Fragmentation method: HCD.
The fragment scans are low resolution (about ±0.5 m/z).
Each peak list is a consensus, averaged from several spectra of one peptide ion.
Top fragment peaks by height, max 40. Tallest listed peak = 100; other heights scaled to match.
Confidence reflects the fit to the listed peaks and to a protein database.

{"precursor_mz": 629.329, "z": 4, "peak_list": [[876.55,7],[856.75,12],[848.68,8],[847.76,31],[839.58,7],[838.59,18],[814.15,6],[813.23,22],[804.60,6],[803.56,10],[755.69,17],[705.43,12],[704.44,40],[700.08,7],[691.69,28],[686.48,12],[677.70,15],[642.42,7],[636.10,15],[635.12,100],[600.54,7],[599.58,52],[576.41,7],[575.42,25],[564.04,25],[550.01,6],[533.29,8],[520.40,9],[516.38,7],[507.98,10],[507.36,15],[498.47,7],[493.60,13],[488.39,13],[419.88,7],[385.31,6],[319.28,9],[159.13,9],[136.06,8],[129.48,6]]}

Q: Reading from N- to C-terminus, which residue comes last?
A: The residue is lysine (K).

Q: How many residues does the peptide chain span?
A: A total of 23 residues.

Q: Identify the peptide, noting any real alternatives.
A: RIDYLQSHLAALQDSVESGANVK [99%]

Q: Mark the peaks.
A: 136.06 (imm(Y)), 385.31 (b3), 488.39 (y5), 507.36 (b8(2+)), 520.40 (a4), 564.04 (b9(2+)), 575.42 (y6), 576.41 (y6 isotope), 599.58 (b10(2+)), 635.12 (b11(2+)), 691.69 (b12(2+)), 704.44 (y7), 705.43 (y7 isotope), 755.69 (b13(2+)), 803.56 (y8), 804.60 (y8 isotope), 813.23 (b14(2+)), 847.76 (b15-H2O(2+)), 856.75 (b15(2+)), 876.55 (b7)

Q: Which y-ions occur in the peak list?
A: y5, y6, y7 and y8.

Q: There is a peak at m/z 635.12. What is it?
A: m/z 635.12, ion b11(2+), the first 11 residues (RIDYLQSHLAA), charge 2+.

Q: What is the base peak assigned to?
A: mz=635.12; ion=b11(2+); description=the first 11 residues (RIDYLQSHLAA), charge 2+